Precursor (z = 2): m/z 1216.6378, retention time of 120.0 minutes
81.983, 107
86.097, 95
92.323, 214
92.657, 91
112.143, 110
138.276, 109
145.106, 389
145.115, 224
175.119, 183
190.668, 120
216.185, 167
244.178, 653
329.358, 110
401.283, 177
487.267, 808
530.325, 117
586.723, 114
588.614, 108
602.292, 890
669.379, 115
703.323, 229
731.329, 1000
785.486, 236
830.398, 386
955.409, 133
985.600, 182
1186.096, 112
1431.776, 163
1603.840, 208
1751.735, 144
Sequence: [iTRAQ4plex]-VQDDEVGDGTTSVTVLAAELLR
How sure: probable
Formula: C100[13C]3H174N27[15N]O39 | Precursor mass error: +1.9 ppm | Matched intensity: 64% | Bonds covered: 10 of 21 | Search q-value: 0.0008 | Order not shown by the fragments: Q2-D3, G7-V13, T14-V15, L16-A18
Peak assignments: {"Imm-L/I": 86.097, "y(1)": 175.119, "a(1)": 216.185, "b(1)": 244.178, "y(3)": 401.283, "b(3)": 487.267, "y(4)": 530.325, "b(4)": 602.292, "b(5)": 731.329, "y(7)": 785.486, "b(6)": 830.398, "y(9)": 985.600}

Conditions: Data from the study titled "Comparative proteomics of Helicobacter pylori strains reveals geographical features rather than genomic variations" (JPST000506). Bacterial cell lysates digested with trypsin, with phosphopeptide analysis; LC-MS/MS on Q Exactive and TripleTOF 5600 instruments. Conditions of this sample: organism: Helicobacter pylori. Digestion protease: trypsin.